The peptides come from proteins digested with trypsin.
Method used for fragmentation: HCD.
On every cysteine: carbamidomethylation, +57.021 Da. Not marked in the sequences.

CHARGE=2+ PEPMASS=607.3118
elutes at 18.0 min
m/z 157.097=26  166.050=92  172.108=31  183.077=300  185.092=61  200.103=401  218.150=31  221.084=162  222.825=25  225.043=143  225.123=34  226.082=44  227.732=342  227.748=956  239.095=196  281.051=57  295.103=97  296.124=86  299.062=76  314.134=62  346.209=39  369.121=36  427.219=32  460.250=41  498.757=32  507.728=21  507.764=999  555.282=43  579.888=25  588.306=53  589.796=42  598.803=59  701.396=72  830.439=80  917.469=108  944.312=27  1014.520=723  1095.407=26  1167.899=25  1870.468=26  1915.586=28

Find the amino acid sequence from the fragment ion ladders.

The precursor m/z of 607.3118 at charge 2+ translates to a neutral mass of 1212.609 Da.

We read the y series from the C-terminus, starting from water plus a proton (19.018):
y2 218.150: +199.132 = a gap consistent with A + K
y3 346.209: +128.059 = Q
y4 460.250: +114.041 = N
y5 588.306: +128.056 = Q
y6 701.396: +113.090 = L/I
y7 830.439: +129.043 = E
y8 917.469: +87.030 = S
y9 1014.520: +97.051 = P
The gap from the last y ion to the whole peptide (MH+) is 199.10, which corresponds to a gap consistent with A + Q

Sequence with mass gaps: <199.10>PSELQNQ<199.132>. Any L could be I.

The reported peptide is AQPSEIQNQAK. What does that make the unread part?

The gap of 199.10 is AQ, calculated 199.096.
The gap of 199.132 is AK, calculated 199.132.
Whole peptide: calculated 1212.610 Da, measured 1212.609.

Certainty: 99%
Fragment ions: 218.15: y2+, 346.21: y3+, 460.25: y4+, 588.31: y5+, 701.40: y6+, 830.44: y7+, 917.47: y8+, 1014.52: y9+, 507.76: y9++, 200.10: b2+, 498.76: y9-H2O++, 183.08: b2-NH3+, 172.11: a2+, 598.80: p-NH3++, 157.10: internal PS-CO, 185.09: internal PS, 296.12: internal PSE-H2O, 314.13: internal PSE, 427.22: internal PSEI